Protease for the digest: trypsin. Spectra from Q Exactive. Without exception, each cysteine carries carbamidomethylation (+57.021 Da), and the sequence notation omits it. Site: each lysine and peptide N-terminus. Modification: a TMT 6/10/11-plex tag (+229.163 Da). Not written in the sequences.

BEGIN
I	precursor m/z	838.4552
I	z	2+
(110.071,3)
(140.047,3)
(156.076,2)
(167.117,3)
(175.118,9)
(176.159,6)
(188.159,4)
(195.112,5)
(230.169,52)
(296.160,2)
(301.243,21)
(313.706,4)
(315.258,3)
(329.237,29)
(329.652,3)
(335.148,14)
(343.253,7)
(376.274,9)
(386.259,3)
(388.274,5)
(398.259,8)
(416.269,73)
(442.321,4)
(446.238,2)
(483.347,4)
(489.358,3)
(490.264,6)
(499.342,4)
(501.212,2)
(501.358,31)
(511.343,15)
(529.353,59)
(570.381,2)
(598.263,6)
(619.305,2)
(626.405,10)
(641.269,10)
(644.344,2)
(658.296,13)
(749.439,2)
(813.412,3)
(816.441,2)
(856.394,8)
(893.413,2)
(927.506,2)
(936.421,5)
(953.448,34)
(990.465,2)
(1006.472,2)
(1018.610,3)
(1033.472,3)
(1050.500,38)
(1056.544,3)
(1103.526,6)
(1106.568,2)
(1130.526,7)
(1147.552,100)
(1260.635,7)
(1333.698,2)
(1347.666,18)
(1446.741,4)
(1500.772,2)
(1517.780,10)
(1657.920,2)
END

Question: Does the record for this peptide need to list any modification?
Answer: None.

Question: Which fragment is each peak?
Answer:
* 1147.552 = y10
* 416.269 = b2
* 529.353 = b3
* 230.169 = cleaved tag
* 1050.500 = y9
* 953.448 = y8
* 501.358 = a3
* 329.237 = b1
* 301.243 = a1
* 1347.666 = y12
* 511.343 = b3-H2O
* 335.148 = y2
* 658.296 = y5
* 626.405 = b4
* 641.269 = y5-NH3
* 175.118 = y1
* 856.394 = y7
* 398.259 = b2-H2O
* 1130.526 = y10-NH3
* 1260.635 = y11
* 490.264 = int(PPPPT)
* 388.274 = a2
* 936.421 = y8-NH3
* 195.112 = int(PP)
* 1033.472 = y9-NH3
* 1018.610 = b8
* 167.117 = int(PP-CO)
* 296.160 = int(PPT)
* 619.305 = int(PPTPPE)

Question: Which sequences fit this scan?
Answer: VSLPPPPTPPECR
Reliability: 99%

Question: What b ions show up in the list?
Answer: b1, b2, b3, b4 and b8.